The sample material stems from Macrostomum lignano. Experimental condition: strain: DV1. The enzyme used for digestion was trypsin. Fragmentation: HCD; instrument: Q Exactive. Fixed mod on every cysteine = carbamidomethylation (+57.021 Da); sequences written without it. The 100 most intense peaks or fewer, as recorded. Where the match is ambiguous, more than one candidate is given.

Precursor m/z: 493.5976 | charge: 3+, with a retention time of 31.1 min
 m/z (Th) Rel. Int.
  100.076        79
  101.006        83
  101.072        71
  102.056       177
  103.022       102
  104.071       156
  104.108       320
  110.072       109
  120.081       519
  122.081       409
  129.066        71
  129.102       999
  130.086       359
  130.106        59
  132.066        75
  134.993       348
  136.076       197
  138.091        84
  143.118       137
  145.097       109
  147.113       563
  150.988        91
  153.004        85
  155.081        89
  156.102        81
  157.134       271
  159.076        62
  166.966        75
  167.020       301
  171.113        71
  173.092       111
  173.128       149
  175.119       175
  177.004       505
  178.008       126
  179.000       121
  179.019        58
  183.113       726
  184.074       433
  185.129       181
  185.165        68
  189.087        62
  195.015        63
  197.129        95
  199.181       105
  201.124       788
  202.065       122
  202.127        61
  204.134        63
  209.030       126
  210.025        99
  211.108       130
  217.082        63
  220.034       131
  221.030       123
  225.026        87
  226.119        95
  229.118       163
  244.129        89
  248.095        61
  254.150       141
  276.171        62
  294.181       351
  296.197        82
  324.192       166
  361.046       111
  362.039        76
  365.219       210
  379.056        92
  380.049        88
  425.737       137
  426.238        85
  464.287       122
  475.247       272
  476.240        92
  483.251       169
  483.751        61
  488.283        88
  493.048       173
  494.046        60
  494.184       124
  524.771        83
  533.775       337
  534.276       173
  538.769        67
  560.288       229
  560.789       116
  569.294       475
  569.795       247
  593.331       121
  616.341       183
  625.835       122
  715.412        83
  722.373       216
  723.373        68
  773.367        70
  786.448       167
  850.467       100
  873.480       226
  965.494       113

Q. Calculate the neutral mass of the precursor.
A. In daltons, 1477.771, from (m/z − 1.00728) × 3.

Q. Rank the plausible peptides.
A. EVIATDKEEVAFK [secure]

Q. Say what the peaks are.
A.
- 147.113: y1
- 294.181: y2
- 365.219: y3
- 183.113: y3++
- 464.287: y4
- 593.331: y5
- 722.373: y6
- 850.467: y7
- 425.737: y7++
- 965.494: y8
- 483.251: y8++
- 533.775: y9++
- 569.294: y10++
- 625.835: y11++
- 229.118: b2
- 129.102: y1-H2O
- 130.086: y1-NH3
- 276.171: y2-H2O
- 524.771: y9-H2O++
- 560.288: y10-H2O++
- 211.108: b2-H2O
- 324.192: b3-H2O
- 102.056: a1
- 201.124: a2
- 120.081: F immonium
- 130.106: y1-H2O iso1
- 202.127: a2 iso1
- 426.238: y7++ iso1
- 483.751: y8++ iso1
- 534.276: y9++ iso1
- 560.789: y10-H2O++ iso1
- 569.795: y10++ iso1
- 723.373: y6 iso1

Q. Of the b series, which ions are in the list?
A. b2.

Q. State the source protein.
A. Malate dehydrogenase (A0A1I8HCV7), residues 64 to 76 (other genes whose proteins hold it: 1).

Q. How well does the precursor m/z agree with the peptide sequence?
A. Calc. m/z 493.5961, error +3.1 ppm.

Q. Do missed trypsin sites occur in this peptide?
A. 1 missed, following K7.